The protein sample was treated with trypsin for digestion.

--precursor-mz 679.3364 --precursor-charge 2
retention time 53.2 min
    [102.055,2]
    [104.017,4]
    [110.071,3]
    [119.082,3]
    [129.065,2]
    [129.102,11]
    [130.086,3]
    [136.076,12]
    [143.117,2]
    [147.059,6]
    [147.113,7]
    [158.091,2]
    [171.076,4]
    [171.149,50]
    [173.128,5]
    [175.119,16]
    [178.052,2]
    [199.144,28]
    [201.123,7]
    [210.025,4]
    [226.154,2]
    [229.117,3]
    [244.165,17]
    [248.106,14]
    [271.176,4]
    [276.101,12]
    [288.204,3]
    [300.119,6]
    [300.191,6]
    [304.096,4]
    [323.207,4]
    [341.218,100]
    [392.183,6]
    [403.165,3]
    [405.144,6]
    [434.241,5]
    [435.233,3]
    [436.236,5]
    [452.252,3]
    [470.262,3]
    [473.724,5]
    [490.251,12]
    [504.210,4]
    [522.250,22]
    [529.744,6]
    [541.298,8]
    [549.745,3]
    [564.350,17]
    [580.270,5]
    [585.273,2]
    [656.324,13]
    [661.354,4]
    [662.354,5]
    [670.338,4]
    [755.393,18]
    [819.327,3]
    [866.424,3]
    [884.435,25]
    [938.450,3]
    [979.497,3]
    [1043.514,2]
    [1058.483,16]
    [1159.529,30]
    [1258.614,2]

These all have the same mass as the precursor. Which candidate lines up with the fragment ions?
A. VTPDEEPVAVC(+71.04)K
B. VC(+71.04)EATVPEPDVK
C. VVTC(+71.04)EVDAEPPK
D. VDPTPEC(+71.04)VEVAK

Option C. Counting the matched b and y ions gives 4 for A, 3 for B, 14 for C and 2 for D.

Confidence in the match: 90%
Assigned peaks:
102.055 → imm E
129.102 → y1-18
130.086 → y1-17
147.113 → y1
171.149 → a2
173.128 → internal VT-28
199.144 → b2
201.123 → internal VT
226.154 → y2-18
229.117 → internal EV
244.165 → y2
248.106 → internal TC(+71.04)-28
276.101 → internal TC(+71.04)
300.191 → b3
304.096 → internal C(+71.04)E
323.207 → y3-18
341.218 → y3
403.165 → internal C(+71.04)EV
405.144 → internal TC(+71.04)E
452.252 → y4-18
470.262 → y4
504.210 → internal VTC(+71.04)E
529.744 → y9^2
541.298 → y5
580.270 → y10^2
585.273 → b5-18
656.324 → y6
670.338 → prec-18^2
755.393 → y7
866.424 → y8-18
884.435 → y8
1058.483 → y9
1159.529 → y10